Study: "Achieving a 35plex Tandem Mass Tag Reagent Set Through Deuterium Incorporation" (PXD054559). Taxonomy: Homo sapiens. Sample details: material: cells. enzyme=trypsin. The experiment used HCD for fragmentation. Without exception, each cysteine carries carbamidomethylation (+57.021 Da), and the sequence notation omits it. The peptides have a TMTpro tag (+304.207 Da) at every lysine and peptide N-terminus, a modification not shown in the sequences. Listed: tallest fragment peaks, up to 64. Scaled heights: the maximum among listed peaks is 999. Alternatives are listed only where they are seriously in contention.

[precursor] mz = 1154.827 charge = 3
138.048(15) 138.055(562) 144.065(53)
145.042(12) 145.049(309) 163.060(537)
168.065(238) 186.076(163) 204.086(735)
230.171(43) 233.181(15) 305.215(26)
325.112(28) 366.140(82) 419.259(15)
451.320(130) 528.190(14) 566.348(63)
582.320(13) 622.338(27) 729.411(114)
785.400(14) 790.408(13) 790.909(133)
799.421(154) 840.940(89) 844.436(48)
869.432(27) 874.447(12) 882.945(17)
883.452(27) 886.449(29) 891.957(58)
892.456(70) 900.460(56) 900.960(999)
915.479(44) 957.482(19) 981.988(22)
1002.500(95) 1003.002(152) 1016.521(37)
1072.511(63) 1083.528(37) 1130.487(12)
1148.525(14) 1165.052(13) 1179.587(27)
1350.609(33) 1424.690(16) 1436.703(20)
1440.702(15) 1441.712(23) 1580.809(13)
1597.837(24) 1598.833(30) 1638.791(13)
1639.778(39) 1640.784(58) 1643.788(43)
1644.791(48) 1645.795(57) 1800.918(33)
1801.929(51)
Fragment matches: {"y1 +K": 451.320, "y2 +D": 566.348, "y3 +Y": 729.411, "y4 +D": 844.436, "y5 +A": 915.479, "y6 +T": 1016.521, "y7 +Y": 1179.587, "b1 +N": 419.259, "b2 +Y": 582.320, "b5 +TAD": 869.432, "b7-NH3": 1130.487, "HexNAc fragment": 138.055, "HexNAc fragment": 144.065, "HexNAc-2H2O": 168.065, "HexNAc-H2O": 186.076, "HexNAc": 204.086, "HexHexNAc": 366.140, "Hex2HexNAc": 528.190, "Y0(2+)": 799.421, "Y1(2+)": 900.960, "Y2(2+)": 1002.500, "Y3(2+)": 1083.528, "Y0": 1597.837, "Y1": 1800.918, "tag ion": 305.215, "Y2(2+) isotope": 1003.002, "Y0 isotope": 1598.833, "Y1 isotope": 1801.929}
Call: N(HexNAc2Hex9)YTADYDK 0.90
Chemical formula: C129[13C]14H226N14[15N]4O78 | Monoisotopic mass: 3461.4622 Da | Backbone bonds with an ion: 7 of 7 | Residues whose order the peaks leave open: none